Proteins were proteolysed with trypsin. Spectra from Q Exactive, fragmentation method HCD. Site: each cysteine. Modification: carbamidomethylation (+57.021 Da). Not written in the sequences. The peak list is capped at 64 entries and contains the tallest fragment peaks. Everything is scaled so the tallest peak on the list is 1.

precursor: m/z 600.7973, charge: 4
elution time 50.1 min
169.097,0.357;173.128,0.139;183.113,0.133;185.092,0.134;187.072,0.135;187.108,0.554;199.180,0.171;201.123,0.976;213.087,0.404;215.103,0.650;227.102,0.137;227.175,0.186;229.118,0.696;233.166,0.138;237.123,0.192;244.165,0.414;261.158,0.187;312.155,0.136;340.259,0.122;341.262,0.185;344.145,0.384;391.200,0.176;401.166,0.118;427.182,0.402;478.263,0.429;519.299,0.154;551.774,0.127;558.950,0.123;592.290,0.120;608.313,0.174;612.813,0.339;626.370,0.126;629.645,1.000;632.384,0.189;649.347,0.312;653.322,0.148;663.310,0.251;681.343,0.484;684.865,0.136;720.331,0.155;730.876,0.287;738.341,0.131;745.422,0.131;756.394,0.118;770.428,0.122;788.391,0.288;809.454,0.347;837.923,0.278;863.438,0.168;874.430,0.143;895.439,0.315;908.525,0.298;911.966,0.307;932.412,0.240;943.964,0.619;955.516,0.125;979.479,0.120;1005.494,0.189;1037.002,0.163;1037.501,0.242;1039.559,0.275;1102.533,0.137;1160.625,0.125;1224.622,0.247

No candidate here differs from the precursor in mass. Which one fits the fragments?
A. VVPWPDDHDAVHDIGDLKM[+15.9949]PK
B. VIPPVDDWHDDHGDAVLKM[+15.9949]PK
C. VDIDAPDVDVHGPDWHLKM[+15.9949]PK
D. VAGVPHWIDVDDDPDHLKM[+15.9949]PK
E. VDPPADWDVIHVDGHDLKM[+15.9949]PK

VDIDAPDVDVHGPDWHLKM[+15.9949]PK, option C.

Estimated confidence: 0.99
Peaks accounted for: y(16)^3+ (629.645) | int(DI-CO) (201.123) | int(DI) (229.118) | b(2) (215.103) | y(16)^2+ (943.964) | a(2) (187.108) | y(11)^2+ (681.343) | y(7)^2+ (478.263) | y(2) (244.165) | int(PD) (213.087) | int(PDVD) (427.182) | int(DID) (344.145) | int(AP) (169.097) | y(10)^2+ (612.813) | y(15)^2+ (895.439) | y(11)-CH4SO^2+ (649.347) | y(16)-CH4SO^2+ (911.966) | y(13)^2+ (788.391) | y(12)^2+ (730.876) | y(14)^2+ (837.923) | int(PDVDVH) (663.310) | y(10) (1224.622) | y(18)^2+ isotope (1037.501) | b(18)^2+ (1005.494) | y(5) (632.384) | y(3) (391.200) | y(15)-CH4SO^2+ (863.438) | y(18)^2+ (1037.002) | y(4) (519.299) | y(17)^3+ (653.322) | int(PDV) (312.155) | int(DA) (187.072) | int(PD-CO) (185.092) | y(7) (955.516) | y(10)-CH4SO (1160.625) | y(14)^3+ (558.950) | y(17)^2+ (979.479) | y(13)-CH4SO^2+ (756.394)